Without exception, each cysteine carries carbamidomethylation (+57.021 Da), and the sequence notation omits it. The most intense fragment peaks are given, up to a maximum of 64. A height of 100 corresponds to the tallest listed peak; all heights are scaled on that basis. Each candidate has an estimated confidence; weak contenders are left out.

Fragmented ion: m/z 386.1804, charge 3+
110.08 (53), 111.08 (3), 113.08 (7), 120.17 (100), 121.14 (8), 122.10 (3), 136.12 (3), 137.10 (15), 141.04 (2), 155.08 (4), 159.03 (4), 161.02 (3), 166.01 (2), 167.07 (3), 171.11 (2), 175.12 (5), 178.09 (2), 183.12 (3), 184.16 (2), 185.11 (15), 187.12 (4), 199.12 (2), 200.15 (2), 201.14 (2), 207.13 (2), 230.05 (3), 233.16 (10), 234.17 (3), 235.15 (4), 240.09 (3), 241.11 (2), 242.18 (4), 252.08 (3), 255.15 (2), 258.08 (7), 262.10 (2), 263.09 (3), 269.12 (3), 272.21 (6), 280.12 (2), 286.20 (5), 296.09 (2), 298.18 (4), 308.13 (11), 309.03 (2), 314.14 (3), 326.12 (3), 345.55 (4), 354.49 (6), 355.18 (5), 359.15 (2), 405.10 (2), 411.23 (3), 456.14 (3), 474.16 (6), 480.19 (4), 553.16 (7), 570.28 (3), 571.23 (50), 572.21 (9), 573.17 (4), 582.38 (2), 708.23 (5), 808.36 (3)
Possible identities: {"FLGMHPCER[Label:13C(6)15N(4)]": "98%"}
Monoisotopic mass: 1155.5193 Da
Bonds covered: 5 of 8
Organism: Homo sapiens
Fragment matches: 120.17 is F immonium | 110.08 is H immonium | 571.23 is y4 | 185.11 is y1 | 233.16 is a2 | 572.21 is y4 M+1 | 474.16 is y3 | 708.23 is y5 | 286.20 is y4^2+ | 456.14 is y3-18 | 314.14 is y2 | 296.09 is y2-18

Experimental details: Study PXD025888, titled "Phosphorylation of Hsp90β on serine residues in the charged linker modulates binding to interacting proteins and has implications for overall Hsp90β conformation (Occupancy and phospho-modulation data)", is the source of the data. The sample analysed here came from Homo sapiens. The instrument in this experiment was Orbitrap Fusion. Fragment m/z values are accurate only to about 0.5.